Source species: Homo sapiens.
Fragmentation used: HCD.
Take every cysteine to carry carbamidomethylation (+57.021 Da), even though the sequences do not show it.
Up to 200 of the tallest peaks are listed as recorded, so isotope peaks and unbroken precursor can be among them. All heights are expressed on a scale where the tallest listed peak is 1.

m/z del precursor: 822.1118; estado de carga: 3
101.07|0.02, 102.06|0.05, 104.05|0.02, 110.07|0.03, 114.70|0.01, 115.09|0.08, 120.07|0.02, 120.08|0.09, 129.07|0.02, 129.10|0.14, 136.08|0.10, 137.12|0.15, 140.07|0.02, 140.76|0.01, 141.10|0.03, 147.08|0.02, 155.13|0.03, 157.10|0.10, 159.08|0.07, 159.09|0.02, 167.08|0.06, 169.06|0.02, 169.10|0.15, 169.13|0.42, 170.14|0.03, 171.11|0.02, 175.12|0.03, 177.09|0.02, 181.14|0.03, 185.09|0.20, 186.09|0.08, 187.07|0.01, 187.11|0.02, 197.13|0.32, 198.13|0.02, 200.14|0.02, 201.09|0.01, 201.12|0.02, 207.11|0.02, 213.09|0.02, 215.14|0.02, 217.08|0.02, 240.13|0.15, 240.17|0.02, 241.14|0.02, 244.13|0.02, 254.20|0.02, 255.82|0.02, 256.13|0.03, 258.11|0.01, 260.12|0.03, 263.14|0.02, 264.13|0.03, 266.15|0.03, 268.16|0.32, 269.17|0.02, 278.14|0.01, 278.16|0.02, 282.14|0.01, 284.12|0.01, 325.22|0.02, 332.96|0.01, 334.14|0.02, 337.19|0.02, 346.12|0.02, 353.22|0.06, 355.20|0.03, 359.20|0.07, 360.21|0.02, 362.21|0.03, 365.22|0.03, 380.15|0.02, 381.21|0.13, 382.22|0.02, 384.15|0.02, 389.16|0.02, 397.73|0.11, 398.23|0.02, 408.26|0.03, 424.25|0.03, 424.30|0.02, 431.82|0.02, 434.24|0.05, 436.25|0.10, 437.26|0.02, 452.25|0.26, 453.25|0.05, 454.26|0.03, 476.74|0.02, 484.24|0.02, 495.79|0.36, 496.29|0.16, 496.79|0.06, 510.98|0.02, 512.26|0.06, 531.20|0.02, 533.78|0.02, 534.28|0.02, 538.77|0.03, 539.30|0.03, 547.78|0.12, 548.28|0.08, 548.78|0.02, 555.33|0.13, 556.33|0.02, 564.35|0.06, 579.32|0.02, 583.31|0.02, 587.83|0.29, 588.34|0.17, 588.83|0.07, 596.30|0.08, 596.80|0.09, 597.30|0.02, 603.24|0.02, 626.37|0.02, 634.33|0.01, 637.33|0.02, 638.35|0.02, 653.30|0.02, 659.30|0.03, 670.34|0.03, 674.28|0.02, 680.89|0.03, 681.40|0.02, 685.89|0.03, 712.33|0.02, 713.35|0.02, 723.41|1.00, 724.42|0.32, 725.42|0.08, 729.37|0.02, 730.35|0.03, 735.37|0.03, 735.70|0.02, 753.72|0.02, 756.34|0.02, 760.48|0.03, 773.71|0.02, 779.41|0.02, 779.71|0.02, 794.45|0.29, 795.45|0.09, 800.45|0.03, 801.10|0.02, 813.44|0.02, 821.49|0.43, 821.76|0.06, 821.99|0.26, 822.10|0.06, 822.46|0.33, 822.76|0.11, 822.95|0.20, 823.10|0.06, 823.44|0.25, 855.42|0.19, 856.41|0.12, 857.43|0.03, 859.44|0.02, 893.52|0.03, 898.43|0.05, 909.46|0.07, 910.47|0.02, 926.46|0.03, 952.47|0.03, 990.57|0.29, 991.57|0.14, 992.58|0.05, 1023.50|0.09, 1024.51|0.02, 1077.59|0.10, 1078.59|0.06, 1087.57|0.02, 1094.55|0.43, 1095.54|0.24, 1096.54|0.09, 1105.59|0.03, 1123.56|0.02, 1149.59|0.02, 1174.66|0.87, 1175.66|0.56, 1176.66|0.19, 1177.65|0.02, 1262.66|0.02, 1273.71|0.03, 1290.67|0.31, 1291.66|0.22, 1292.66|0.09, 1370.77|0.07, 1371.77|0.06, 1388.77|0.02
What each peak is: 175.12 -> y1 +R | 359.20 -> y3 +PS | 555.33 -> y5 +PV | 278.16 -> y5++ | 626.37 -> y6 +A | 723.41 -> y7 +P | 362.21 -> y7++ | 794.45 -> y8 +A | 397.73 -> y8++ | 893.52 -> y9 +V | 990.57 -> y10 +P | 495.79 -> y10++ | 1077.59 -> y11 +S | 539.30 -> y11++ | 1174.66 -> y12 +P | 587.83 -> y12++ | 1273.71 -> y13 +V | 1370.77 -> y14 +P | 685.89 -> y14++ | 186.09 -> b2 +GQ | 531.20 -> b5 +SEE | 659.30 -> b6 +K | 756.34 -> b7 +P | 855.42 -> b8 +V | 952.47 -> b9 +P | 476.74 -> b9++ | 1023.50 -> b10 +A | 512.26 -> b10++ | 1094.55 -> b11 +A | 547.78 -> b11++ | 596.30 -> b12++ +P | 1290.67 -> b13 +V | 579.32 -> y12-NH3++ | 169.06 -> b2-NH3 | 384.15 -> b4-H2O | 538.77 -> b11-H2O++ | 637.33 -> b13-NH3++ | 729.37 -> b15-NH3++ | 1262.66 -> a13 | 141.10 -> int PA-CO | 157.10 -> int PS-CO | 167.08 -> int PS-H2O | 169.10 -> int PA | 169.13 -> int PV-CO | 171.11 -> int VA | 185.09 -> int PS | 197.13 -> int PV | 217.08 -> int SE | 240.13 -> int PAA | 264.13 -> int PSP-H2O | 266.15 -> int PAP | 268.16 -> int VPA | 282.14 -> int PSP | 325.22 -> int KPV | 337.19 -> int PAAP | 346.12 -> int SEE | 355.20 -> int EKP | 365.22 -> int PVPA | 381.21 -> int PVPS | 436.25 -> int PVPAA | 452.25 -> int PSPVA | 454.26 -> int EKPV | 484.24 -> int EEKP | 101.07 -> imm(Q) | 102.06 -> imm(E) | 170.14 -> int PV-CO isotope | 198.13 -> int PV isotope | 241.14 -> int PAA isotope | 269.17 -> int VPA isotope | 360.21 -> y3 isotope | 382.22 -> int PVPS isotope | 398.23 -> y8++ isotope | 453.25 -> int PSPVA isotope | 496.29 -> y10++ isotope | 496.79 -> y10++ 2nd isotope | 548.28 -> b11++ isotope | 548.78 -> b11++ 2nd isotope | 556.33 -> y5 isotope | 588.34 -> y12++ isotope | 588.83 -> y12++ 2nd isotope | 596.80 -> b12++ isotope | 597.30 -> b12++ 2nd isotope | 724.42 -> y7 isotope | 725.42 -> y7 2nd isotope | 795.45 -> y8 isotope | 856.41 -> b8 isotope | 991.57 -> y10 isotope | 992.58 -> y10 2nd isotope | 1024.51 -> b10 isotope | 1078.59 -> y11 isotope | 1095.54 -> b11 isotope | 1096.54 -> b11 2nd isotope | 1175.66 -> y12 isotope | 1176.66 -> y12 2nd isotope | 1371.77 -> y14 isotope
Peptide call: GQSEEKPVPAAPVPSPVAPAPVPSR [99%]
Mods: none
Bonds covered: 19 of 24
Source protein: Jupiter microtubule associated homolog 1 (JPT1, Q9UK76)
Protein positions: 117-141
Taxon: Homo sapiens